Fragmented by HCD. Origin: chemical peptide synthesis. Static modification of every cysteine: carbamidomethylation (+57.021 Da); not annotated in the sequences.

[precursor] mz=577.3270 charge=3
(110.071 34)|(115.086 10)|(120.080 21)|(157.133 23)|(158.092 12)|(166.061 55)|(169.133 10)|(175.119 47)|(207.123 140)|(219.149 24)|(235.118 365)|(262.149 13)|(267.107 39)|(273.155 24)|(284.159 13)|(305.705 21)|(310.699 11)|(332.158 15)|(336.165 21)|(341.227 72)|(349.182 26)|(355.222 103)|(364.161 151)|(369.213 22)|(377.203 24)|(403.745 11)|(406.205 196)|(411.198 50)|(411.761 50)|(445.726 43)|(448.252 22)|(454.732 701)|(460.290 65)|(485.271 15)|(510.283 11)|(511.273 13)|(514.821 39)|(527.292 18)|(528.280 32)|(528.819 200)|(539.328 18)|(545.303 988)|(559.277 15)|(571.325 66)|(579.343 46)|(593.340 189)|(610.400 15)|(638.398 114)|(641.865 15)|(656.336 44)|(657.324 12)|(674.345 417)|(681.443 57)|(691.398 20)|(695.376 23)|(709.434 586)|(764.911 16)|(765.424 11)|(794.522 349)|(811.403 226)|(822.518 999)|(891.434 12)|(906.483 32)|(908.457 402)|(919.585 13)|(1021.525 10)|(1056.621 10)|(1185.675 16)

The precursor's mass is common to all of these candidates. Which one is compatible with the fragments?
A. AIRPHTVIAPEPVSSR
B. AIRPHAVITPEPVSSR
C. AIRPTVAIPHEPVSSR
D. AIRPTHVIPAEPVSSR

It's C: AIRPTVAIPHEPVSSR. For the b and y ions, the match counts are 15 for A, 15 for B, 27 for C and 16 for D.

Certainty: 0.99
Fragment ions:
175.119,y1
262.149,y2
349.182,y3
448.252,y4
545.303,y5
273.155,y5^2+
674.345,y6
811.403,y7
406.205,y7^2+
908.457,y8
454.732,y8^2+
511.273,y9^2+
695.376,y13^2+
341.227,b3
539.328,b5
638.398,b6
709.434,b7
355.222,b7^2+
822.518,b8
411.761,b8^2+
460.290,b9^2+
1056.621,b10
528.819,b10^2+
1185.675,b11
593.340,b11^2+
641.865,b12^2+
691.398,b13^2+
158.092,y1-NH3
332.158,y3-NH3
527.292,y5-H2O
528.280,y5-NH3
656.336,y6-H2O
657.324,y6-NH3
891.434,y8-NH3
445.726,y8-H2O^2+
764.911,y14-NH3^2+
310.699,b6-H2O^2+
157.133,a2
610.400,a6
681.443,a7
794.522,a8
571.325,precursor-H2O^3+
207.123,internal-PH-CO
235.118,internal-PH
267.107,internal-HE
284.159,internal-PVS
364.161,internal-PHE
369.213,internal-PTVA
110.071,immonium H